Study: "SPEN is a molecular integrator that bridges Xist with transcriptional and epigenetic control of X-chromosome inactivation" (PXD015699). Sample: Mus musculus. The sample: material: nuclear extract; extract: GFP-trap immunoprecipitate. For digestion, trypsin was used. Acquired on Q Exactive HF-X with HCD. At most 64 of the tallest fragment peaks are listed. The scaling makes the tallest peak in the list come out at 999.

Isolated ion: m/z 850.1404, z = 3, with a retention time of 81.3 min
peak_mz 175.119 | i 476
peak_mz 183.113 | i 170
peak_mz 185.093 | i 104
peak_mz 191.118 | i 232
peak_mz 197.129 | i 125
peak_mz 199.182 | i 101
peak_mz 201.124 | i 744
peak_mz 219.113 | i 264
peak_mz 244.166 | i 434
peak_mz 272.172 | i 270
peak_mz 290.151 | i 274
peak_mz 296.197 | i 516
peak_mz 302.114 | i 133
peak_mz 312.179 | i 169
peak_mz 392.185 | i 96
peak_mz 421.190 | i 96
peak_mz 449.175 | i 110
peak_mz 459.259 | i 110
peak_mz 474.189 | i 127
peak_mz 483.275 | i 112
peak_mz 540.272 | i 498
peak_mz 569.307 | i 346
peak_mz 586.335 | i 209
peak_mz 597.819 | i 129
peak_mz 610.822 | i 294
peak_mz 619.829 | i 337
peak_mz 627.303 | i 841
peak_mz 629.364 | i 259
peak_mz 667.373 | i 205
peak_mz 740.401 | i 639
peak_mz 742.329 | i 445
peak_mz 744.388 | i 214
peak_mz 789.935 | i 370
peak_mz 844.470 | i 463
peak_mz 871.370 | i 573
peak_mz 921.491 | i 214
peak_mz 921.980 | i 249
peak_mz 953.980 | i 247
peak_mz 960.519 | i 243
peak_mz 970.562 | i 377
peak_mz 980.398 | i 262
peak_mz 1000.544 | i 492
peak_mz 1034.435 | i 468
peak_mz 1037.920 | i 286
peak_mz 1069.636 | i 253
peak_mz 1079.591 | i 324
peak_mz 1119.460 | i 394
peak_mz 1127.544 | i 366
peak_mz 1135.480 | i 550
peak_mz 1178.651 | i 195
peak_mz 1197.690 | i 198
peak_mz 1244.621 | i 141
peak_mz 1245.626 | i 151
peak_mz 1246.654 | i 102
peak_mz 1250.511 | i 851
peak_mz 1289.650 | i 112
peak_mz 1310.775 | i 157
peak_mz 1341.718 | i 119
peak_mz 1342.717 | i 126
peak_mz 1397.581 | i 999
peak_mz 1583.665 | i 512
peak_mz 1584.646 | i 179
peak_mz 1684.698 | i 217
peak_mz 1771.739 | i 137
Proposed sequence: TAERLQTTVHTLQVIIDGLSQPK (very likely)
Mods: none; Monoisotopic mass: 2547.4021 Da; Mass error: -1.1 ppm; From protein: S1 RNA-binding domain-containing protein 1 (Srbd1, Q497V5); Peptide ends: one end was not made by the enzyme; Residues the ladder does not order: T1-V9, G18-L19, S20-Q21, P22-K23
Labelled peaks: 740.40 [b(13)(2+)], 1000.54 [b(9)], 844.47 [p-17(3+)], 244.17 [y(2)], 970.56 [y(9)], 789.94 [b(14)(2+)], 569.31 [b(10)(2+)], 619.83 [b(11)(2+)], 610.82 [b(11)-18(2+)], 629.36 [y(6)], 1069.64 [y(10)], 744.39 [y(7)], 667.37 [b(12)-18(2+)], 1197.69 [y(11)], 1310.78 [y(12)], 459.26 [y(4)]